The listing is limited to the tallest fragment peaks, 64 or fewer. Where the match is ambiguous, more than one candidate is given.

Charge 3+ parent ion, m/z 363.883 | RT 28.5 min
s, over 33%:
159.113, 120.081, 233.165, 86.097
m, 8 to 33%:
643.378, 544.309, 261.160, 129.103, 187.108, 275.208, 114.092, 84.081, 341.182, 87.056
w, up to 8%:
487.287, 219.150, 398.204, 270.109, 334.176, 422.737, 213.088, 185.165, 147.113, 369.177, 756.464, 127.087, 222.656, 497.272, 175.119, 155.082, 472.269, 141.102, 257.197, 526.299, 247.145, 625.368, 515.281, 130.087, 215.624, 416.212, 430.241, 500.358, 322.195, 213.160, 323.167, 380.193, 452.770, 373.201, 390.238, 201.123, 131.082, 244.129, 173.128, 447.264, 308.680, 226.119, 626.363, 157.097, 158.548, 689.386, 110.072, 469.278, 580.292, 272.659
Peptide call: SVFIVGPDKK (leaning); alternatively SVFVIGPDKK (doubtful)
These differ by one swap of neighbours.
Observed mass: 1088.627 Da
Peak assignments under the best match:
- 147.11: y1
- 275.21: y2
- 390.24: y3
- 487.29: y4
- 544.31: y5
- 272.66: y5^2
- 643.38: y6
- 322.20: y6^2
- 756.46: y7
- 187.11: b2
- 334.18: b3
- 447.26: b4
- 472.27: b9^2
- 129.10: y1-H2O
- 130.09: y1-NH3
- 257.20: y2-H2O
- 469.28: y4-H2O
- 526.30: y5-H2O
- 625.37: y6-H2O
- 159.11: a2
- 127.09: int GP-CO
- 155.08: int GP
- 157.10: int VG
- 185.17: int IV-CO
- 213.09: int PD
- 213.16: int IV
- 219.15: int VF-CO
- 233.17: int FI-CO
- 244.13: int DK
- 247.15: int VF
- 261.16: int FI
- 270.11: int GPD
- 341.18: int PDK
- 369.18: int VGPD
- 398.20: int GPDK
- 84.08: imm. K-NH3
- 86.10: imm. L/I
- 120.08: imm. F

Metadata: Species: Burkholderia sp. H5.7(2011). Sample details: strain: SRS-46; genome: SAMN08567954; material: cells; treatment: uranyl nitrate; dose: 1000 µM uranium; time: 1 day; medium: 4 M medium with 0.04% yeast extract. Proteolysis: trypsin. The spectra were recorded on Q Exactive.